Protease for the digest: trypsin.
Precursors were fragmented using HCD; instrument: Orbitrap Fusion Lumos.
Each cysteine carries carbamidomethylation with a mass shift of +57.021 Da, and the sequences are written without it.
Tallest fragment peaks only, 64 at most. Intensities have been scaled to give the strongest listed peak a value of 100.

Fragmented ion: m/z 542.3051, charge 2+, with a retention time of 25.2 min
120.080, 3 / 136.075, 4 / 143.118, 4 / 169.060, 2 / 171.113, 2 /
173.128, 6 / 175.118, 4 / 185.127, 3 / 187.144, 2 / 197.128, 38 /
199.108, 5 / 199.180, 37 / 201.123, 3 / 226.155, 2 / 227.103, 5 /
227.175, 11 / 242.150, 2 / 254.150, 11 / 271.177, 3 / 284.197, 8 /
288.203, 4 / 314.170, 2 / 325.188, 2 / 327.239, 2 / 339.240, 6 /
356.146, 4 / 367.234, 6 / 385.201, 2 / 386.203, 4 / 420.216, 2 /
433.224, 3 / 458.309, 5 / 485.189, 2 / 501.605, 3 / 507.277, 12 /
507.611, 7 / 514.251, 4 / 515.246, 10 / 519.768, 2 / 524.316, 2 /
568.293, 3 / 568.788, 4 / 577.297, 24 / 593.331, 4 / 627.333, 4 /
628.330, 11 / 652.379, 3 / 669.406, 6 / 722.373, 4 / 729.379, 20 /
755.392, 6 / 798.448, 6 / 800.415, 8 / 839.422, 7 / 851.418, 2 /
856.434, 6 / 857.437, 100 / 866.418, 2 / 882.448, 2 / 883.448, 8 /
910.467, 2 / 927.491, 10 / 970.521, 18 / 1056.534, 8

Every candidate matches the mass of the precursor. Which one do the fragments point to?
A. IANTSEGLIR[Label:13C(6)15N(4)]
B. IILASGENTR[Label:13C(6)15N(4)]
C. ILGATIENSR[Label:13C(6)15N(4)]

(C)
Looking at matched b and y ions, we get 2 for A, 5 for B and 10 for C.

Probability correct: 99%
Peak annotations: 143.118 int. LG-CO; 171.113 int. LG; 185.127 y1; 199.180 a2; 227.175 b2; 242.150 int. LGA; 254.150 y2-H2O; 284.197 b3; 386.203 y3; 420.216 y8-H2O++; 515.246 y4; 628.330 y5; 729.379 y6; 800.415 y7; 839.422 y8-H2O; 857.437 y8; 970.521 y9